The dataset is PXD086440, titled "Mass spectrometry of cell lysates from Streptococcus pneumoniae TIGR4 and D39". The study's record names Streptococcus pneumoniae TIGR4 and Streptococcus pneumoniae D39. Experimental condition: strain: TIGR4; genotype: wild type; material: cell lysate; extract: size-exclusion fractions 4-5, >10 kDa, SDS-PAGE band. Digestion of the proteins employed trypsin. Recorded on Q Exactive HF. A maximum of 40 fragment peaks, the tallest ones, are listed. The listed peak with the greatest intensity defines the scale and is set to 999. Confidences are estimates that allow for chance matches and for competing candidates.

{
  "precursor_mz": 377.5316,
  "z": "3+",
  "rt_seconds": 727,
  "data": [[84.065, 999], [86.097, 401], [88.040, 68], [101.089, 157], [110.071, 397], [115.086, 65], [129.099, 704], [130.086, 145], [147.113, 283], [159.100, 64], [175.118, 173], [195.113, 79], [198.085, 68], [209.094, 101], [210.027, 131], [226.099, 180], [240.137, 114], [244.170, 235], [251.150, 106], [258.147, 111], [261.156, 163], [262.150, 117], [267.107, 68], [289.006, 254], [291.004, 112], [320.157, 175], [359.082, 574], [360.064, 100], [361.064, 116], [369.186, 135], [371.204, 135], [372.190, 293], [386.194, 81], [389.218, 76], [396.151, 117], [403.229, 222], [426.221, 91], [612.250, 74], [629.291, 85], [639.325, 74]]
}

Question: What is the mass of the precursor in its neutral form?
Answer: With 1.00728 as the proton mass, (m/z − 1.00728) × 3 = 1129.573 Da.

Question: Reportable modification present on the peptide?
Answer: No modifications to list.

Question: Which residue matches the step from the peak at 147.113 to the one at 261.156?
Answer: Observed difference: 114.043. Matching residue: asparagine (N). Residue mass: 114.043.

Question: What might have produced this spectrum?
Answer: KEQQDLQNK, very strong

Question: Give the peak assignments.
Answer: y1 (147.11), y2 (261.16), y3 (389.22), y3^2 (195.11), b2 (258.15), b5 (629.29), y1-NH3 (130.09), y3-H2O (371.20), y3-NH3 (372.19), b2-H2O (240.14), b3-NH3 (369.19), imm. L/I (86.10), imm. D (88.04)

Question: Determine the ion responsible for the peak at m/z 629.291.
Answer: The peak at m/z 629.291 belongs to b5, i.e. the first 5 residues (KEQQD), charge 1+.